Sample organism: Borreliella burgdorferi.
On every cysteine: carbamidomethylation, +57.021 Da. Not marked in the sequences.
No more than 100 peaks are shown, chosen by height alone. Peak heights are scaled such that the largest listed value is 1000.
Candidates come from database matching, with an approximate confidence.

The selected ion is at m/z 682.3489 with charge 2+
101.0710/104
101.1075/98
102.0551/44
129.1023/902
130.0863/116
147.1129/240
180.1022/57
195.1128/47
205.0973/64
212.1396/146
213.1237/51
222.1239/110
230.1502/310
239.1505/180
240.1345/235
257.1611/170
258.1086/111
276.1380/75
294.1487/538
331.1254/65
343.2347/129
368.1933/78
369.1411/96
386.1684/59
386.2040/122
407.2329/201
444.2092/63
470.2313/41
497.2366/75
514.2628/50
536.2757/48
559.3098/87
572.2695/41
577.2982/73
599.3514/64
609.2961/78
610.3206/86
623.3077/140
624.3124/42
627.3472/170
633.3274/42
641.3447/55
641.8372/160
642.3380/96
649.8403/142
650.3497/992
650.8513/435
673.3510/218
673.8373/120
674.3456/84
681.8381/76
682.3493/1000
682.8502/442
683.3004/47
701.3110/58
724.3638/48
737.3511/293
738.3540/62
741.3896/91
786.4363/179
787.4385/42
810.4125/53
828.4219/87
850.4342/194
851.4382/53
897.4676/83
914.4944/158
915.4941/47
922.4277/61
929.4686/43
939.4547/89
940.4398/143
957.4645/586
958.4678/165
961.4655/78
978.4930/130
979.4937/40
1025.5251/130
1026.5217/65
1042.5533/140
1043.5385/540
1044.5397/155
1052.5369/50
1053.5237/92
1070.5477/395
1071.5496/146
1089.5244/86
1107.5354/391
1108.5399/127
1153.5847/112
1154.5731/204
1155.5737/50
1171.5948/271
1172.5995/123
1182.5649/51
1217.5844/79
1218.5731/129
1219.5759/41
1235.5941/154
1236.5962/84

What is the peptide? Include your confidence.
- KQEQINSEIM(ox)K, probability 0.99

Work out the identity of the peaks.
* 101.07 = immonium Q
* 101.11 = a1
* 102.06 = immonium E
* 129.10 = y1-H2O
* 130.09 = y1-NH3
* 147.11 = y1
* 230.15 = y2-CH4SO
* 239.15 = b2-H2O
* 240.13 = b2-NH3
* 257.16 = b2
* 258.11 = int QE
* 276.14 = y2-H2O
* 294.15 = y2
* 331.13 = int NSE
* 343.23 = y3-CH4SO
* 368.19 = b3-H2O
* 386.17 = int QEQ
* 386.20 = b3
* 407.23 = y3
* 444.21 = int INSE
* 470.23 = b8-H2O(2+)
* 497.24 = b4-NH3
* 514.26 = b4
* 536.28 = y4
* 559.31 = y5-CH4SO
* 599.35 = a5
* 609.30 = b10(2+)
* 610.32 = b5-NH3
* 623.31 = y5
* 624.31 = y5 13C
* 627.35 = b5
* 650.35 = precursor-CH4SO(2+)
* 650.85 = precursor-CH4SO(2+) 13C
* 673.35 = y6-CH4SO
* 673.84 = precursor-NH3(2+)
* 674.35 = precursor-NH3(2+) 13C
* 682.35 = precursor(2+)
* 682.85 = precursor(2+) 13C
* 724.36 = b6-NH3
* 737.35 = y6
* 738.35 = y6 13C
* 741.39 = b6
* 786.44 = y7-CH4SO
* 787.44 = y7-CH4SO 13C
* 810.41 = b7-H2O
* 828.42 = b7
* 850.43 = y7
* 851.44 = y7 13C
* 914.49 = y8-CH4SO
* 915.49 = y8-CH4SO 13C
* 929.47 = a8
* 939.45 = b8-H2O
* 940.44 = b8-NH3
* 957.46 = b8
* 958.47 = b8 13C
* 961.47 = y8-NH3
* 978.49 = y8
* 979.49 = y8 13C
* 1042.55 = a9
* 1043.54 = y9-CH4SO
* 1044.54 = y9-CH4SO 13C
* 1052.54 = b9-H2O
* 1053.52 = b9-NH3
* 1070.55 = b9
* 1071.55 = b9 13C
* 1089.52 = y9-H2O
* 1107.54 = y9
* 1108.54 = y9 13C
* 1153.58 = b10-CH4SO
* 1171.59 = y10-CH4SO
* 1172.60 = y10-CH4SO 13C
* 1217.58 = b10
* 1218.57 = y10-NH3
* 1219.58 = y10-NH3 13C
* 1235.59 = y10
* 1236.60 = y10 13C

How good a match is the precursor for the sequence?
Theoretical m/z = 682.3479, thus error = +1.4 ppm.